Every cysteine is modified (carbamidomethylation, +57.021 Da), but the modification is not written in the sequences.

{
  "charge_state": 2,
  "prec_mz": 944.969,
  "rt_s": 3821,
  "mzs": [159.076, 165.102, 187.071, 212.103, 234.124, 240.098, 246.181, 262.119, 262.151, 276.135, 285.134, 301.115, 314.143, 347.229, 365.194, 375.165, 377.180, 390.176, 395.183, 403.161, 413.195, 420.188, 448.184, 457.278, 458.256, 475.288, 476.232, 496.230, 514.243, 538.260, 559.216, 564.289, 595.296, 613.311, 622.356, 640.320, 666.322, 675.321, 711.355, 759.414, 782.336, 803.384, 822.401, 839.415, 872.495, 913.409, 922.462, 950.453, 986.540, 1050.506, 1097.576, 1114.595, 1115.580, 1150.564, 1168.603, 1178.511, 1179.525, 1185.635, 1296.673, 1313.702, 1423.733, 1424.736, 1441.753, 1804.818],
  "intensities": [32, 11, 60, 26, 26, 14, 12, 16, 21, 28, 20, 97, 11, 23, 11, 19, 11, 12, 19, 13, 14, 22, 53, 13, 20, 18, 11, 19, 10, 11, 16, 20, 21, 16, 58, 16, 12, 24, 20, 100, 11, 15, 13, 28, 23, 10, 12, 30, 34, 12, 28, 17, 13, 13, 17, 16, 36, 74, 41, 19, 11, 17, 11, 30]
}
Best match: DANFQQAQNIHFQTVK 99%
Modified residues: none
Elemental formula: C83H125N25O26
Calculated mass: 1887.9228 Da
Matched intensity: 65%
Bond coverage: 13 of 15
Measured neutral mass: 1887.923 Da
Order not fixed by the main ion series: D1-A2, V15-K16
Fragment assignments: 159.076 a2, 187.071 b2, 234.124 int. NF-CO, 246.181 y2, 262.119 int. NF, 276.135 int. FQ, 285.134 int. HF, 301.115 b3, 314.143 int. AQN, 347.229 y3, 365.194 int. NIH, 377.180 int. FQT, 390.176 int. NFQ, 413.195 int. HFQ, 420.188 a4, 448.184 b4, 457.278 y4-H2O, 458.256 y4-NH3, 475.288 y4, 514.243 int. HFQT, 559.216 b5-NH3, 622.356 y5, 759.414 y6, 872.495 y7, 986.540 y8, 1097.576 y9-NH3, 1114.595 y9, 1168.603 y10-NH3, 1185.635 y10, 1296.673 y11-NH3, 1313.702 y11, 1423.733 y12-H2O, 1424.736 y12-NH3, 1441.753 y12

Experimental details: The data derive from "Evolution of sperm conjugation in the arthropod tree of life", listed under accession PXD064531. Conditions of this sample: organism: Cuerna striata; material: spermatostyles (pooled from several males); extract: SDS-PAGE gel slice, in-gel tryptic digest; fraction: gel slice 2. The enzyme used for digestion was trypsin. Mass spectrometer: Orbitrap Fusion Lumos.